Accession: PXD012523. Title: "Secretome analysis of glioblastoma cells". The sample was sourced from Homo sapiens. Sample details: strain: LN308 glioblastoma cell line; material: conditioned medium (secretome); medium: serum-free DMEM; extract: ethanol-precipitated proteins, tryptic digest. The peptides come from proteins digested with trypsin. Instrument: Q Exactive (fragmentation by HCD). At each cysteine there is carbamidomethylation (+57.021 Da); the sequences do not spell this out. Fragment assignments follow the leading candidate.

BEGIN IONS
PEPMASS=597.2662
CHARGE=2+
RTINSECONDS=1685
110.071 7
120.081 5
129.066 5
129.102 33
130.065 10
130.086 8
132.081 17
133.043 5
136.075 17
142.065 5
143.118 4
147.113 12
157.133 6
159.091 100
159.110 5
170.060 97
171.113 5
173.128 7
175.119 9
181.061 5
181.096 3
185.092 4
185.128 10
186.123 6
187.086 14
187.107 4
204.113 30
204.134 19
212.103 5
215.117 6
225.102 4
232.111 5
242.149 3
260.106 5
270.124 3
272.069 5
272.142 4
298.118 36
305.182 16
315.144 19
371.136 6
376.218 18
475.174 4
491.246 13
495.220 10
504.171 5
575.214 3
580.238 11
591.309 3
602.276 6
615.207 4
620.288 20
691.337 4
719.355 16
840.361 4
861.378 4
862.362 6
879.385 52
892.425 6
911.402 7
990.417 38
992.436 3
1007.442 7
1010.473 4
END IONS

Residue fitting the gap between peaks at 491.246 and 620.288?
A difference of 129.042 is observed; it matches glutamate (E), residue mass 129.043.

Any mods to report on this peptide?
No modifications to list.

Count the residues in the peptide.
The peptide is 10 residues long.

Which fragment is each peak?
y1-H2O 129.102, y1-NH3 130.086, imm. C(cam) 133.043, y1 147.113, imm. W 159.091, y2-H2O 186.123, y2-NH3 187.107, y2 204.134, internal-CV-CO 232.111, internal-CV 260.106, b2-NH3 298.118, y3 305.182, b2 315.144, y4 376.218, b3 475.174, y5 491.246, y9-H2O^2+ 495.220, internal-CVED 504.171, y6-H2O 602.276, y6 620.288, y7 719.355, y8-H2O 861.378, y8-NH3 862.362, y8 879.385, y9 1007.442

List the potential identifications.
WQCVEDATGK
Match probability: 0.99
Other contenders: nothing close

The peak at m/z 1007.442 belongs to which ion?
Ion y9 is the peak at m/z 1007.442: the last 9 residues (QCVEDATGK), charge 1+.